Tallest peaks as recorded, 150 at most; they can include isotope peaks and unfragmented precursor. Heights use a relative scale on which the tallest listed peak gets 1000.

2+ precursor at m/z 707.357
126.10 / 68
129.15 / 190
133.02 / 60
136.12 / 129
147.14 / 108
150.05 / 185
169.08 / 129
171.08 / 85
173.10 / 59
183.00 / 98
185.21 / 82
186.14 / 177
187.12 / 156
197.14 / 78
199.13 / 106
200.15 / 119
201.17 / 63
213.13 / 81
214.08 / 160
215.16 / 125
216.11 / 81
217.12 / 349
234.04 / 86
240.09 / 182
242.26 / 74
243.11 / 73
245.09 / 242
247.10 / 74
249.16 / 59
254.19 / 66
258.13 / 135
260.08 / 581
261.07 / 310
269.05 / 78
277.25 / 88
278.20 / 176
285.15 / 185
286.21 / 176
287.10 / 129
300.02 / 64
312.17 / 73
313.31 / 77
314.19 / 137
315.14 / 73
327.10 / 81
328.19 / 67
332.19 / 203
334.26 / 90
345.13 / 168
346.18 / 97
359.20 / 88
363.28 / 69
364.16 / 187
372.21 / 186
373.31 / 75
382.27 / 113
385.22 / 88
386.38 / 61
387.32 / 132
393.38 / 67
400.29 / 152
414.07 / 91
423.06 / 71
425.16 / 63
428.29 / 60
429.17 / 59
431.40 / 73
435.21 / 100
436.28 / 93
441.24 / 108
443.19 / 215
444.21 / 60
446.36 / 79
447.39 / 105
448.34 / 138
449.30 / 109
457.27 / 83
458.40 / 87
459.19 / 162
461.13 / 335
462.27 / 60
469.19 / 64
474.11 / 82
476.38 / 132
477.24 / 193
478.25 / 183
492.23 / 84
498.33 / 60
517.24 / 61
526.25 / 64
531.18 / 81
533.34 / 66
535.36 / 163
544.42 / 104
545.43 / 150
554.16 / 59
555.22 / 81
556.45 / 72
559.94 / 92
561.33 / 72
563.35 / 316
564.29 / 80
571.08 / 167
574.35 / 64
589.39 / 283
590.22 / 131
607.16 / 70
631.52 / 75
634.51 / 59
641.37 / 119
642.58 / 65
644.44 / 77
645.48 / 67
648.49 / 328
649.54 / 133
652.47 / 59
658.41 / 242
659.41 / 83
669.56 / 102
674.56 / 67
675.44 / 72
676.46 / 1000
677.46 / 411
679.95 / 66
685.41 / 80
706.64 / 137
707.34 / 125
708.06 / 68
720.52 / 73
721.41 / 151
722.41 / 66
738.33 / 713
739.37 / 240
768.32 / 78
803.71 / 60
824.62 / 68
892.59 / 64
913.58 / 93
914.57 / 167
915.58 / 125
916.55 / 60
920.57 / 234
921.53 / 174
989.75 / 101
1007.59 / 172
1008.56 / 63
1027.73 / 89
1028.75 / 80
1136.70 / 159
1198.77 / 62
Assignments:
676.46  b6+
738.33  y6+
260.08  y2-H2O+
677.46  b6+ M+1
461.13  b8++
563.35  b5+
658.41  b6-H2O+
739.37  y6+ M+1
920.57  b8+
150.05  y1+
278.20  y2+
921.53  b8+ M+1
1007.59  b9+
535.36  a5+
1136.70  b10+
400.29  b4+
136.12  immonium Y
641.37  y5+
200.15  b2+
382.27  b4-H2O+
564.29  b5+ M+1
892.59  a8+
1008.56  b9+ M+1
Putative peptide: KASIYIPFSEQM 99%
Modified residues: none | Chemical formula: C65H100N14O19S | Intensity explained: 31% | Cleavages seen: 9 of 11 | Taxon: Ruminiclostridium cellulolyticum | Residues the ladder does not order: K1-A2, S3-I4

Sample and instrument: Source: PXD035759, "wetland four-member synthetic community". Experimental condition: organism: Ruminiclostridium cellulolyticum + Desulfovibrio vulgaris + Methanospirillum hungatei + Methanosaeta concilii; strain: H10 + Hildenborough + JF-1 + GP6; material: cells (quad-culture cell pellet); medium: modified VM medium with 10 g/L cellulose. enzyme=trypsin. Fragmentation was carried out by HCD, with LTQ Orbitrap Elite as the instrument. Fragment masses are of low resolution, good to about 0.5 m/z.